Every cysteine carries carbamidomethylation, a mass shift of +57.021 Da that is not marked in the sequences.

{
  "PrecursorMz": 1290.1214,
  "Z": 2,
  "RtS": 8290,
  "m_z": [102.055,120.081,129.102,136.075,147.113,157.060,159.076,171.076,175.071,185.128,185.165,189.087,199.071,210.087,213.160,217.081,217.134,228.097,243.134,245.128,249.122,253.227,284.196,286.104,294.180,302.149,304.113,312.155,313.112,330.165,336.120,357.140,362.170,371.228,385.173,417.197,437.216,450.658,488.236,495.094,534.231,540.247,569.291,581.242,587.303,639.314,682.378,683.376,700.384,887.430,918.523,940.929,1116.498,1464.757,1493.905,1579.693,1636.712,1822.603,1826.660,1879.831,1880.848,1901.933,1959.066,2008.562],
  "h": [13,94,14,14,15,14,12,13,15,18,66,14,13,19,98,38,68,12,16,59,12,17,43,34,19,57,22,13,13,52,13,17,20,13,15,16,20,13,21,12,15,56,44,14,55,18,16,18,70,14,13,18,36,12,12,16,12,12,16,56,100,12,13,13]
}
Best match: VLASSELPFGYDALNDTFVDMFK (prob. 99%)
Modifications: none; Molecular formula: C119H175N25O37S; Calculated mass: 2578.2301 Da; Precursor mass error: -0.7 ppm; Matched intensity: 70%; Bond coverage: 11 of 22; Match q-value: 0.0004; Observed mass: 2578.228 Da
Annotation: 102.06 is imm. E | 120.08 is imm. F | 129.10 is y1-H2O | 136.08 is imm. Y | 147.11 is y1 | 157.06 is internal-SS-H2O | 159.08 is internal-AS | 175.07 is internal-SS | 185.13 is internal-LA | 185.17 is a2 | 189.09 is internal-SE-CO | 199.07 is internal-SE-H2O | 213.16 is b2 | 217.08 is internal-SE | 217.13 is internal-PF-CO | 243.13 is internal-EL | 245.13 is internal-PF | 249.12 is internal-TF | 284.20 is b3 | 286.10 is internal-SSE-H2O | 294.18 is y2 | 302.15 is internal-PFG | 304.11 is internal-SSE | 312.16 is internal-SEL-H2O | 330.17 is internal-SEL | 336.12 is internal-GYD | 362.17 is internal-FVD | 371.23 is b4 | 417.20 is internal-SSEL | 540.25 is y4 | 569.29 is b6-H2O | 587.30 is b6 | 639.31 is y5 | 682.38 is b7-H2O | 700.38 is b7 | 887.43 is y7 | 1116.50 is y9

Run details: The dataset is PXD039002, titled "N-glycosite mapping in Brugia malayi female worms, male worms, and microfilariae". The material is from Brugia malayi. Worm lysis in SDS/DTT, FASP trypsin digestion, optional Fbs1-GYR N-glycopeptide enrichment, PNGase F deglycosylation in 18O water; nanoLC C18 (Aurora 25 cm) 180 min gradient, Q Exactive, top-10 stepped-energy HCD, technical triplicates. Sample details: material: whole worms; time: adult female; treatment: PNGase F deglycosylation in 18O water; extract: total tryptic peptides (no enrichment). Proteins were subjected to digestion with trypsin. The mass spectrometer used was Q Exactive, with HCD as the fragmentation method.